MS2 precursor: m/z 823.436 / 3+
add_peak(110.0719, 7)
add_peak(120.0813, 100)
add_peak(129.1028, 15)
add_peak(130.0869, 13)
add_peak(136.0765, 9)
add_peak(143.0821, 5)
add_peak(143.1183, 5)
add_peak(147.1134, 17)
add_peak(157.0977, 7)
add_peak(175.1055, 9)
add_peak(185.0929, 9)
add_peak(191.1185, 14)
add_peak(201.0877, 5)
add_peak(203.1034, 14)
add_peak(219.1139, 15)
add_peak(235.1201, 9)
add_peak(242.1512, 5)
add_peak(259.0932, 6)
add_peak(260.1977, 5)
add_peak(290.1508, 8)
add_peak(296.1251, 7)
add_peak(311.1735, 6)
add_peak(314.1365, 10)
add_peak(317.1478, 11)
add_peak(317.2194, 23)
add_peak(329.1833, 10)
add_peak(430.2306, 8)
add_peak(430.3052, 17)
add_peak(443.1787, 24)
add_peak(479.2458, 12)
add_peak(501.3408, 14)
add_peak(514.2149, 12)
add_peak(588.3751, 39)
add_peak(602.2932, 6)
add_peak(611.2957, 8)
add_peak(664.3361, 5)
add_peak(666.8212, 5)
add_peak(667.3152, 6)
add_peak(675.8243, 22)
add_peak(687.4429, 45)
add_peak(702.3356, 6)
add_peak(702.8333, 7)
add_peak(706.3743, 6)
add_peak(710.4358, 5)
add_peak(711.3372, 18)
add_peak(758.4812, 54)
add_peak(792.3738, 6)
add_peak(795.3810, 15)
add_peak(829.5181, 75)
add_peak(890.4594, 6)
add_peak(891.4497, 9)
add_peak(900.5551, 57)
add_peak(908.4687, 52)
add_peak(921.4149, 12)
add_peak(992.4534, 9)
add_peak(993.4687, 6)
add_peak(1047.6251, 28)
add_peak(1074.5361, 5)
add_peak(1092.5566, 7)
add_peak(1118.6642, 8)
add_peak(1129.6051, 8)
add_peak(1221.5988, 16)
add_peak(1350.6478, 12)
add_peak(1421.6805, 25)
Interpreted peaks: [(147.1134, "y1+ +K"), (260.1977, "y2+ +I"), (317.2194, "y3+ +G"), (430.3052, "y4+ +L"), (501.3408, "y5+ +A"), (588.3751, "y6+ +S"), (687.4429, "y7+ +V"), (758.4812, "y8+ +A"), (829.5181, "y9+ +A"), (900.5551, "y10+ +A"), (1047.6251, "y11+ +F"), (1118.6642, "y12+ +A"), (203.1034, "b2+ +TT"), (317.1478, "b3+ +N"), (430.2306, "b4+ +L"), (795.3810, "b7+ +PHM"), (908.4687, "b8+ +L"), (1092.5566, "b10+ +PS"), (1221.5988, "b11+ +E"), (1350.6478, "b12+ +E"), (675.8243, "b12++"), (1421.6805, "b13+ +A"), (711.3372, "b13++"), (129.1028, "y1-H2O+"), (130.0869, "y1-NH3+"), (185.0929, "b2-H2O+"), (890.4594, "b8-H2O+"), (891.4497, "b8-NH3+"), (1074.5361, "b10-H2O+"), (602.2932, "b11-H2O++"), (666.8212, "b12-H2O++"), (667.3152, "b12-NH3++"), (702.3356, "b13-H2O++"), (702.8333, "b13-NH3++"), (143.0821, "internal AA"), (191.1185, "internal AF-CO"), (201.0877, "internal EA"), (219.1139, "internal AF"), (235.1201, "internal PH"), (242.1512, "internal AAV"), (259.0932, "internal EE"), (290.1508, "internal AFA"), (296.1251, "internal PSE-H2O"), (311.1735, "internal TNL-H2O"), (314.1365, "internal PSE"), (329.1833, "internal TNL"), (443.1787, "internal PSEE"), (479.2458, "internal LPHM"), (514.2149, "internal PSEEA"), (110.0719, "Imm-H"), (120.0813, "Imm-F")]
Candidate peptides:
#1 TTNLPHMLPSEEAFAAAVSALGIK (prob. 99%)
Molecular formula: C110H178N28O34S | Monoisotopic mass: 2467.2781 Da | Share of listed intensity explained: 91% | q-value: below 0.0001 | Neutral mass: 2467.286 Da | Stretches of unproven order: P5-M7, P9-S10

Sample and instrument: Proteins were digested with trypsin. Frag. method: HCD.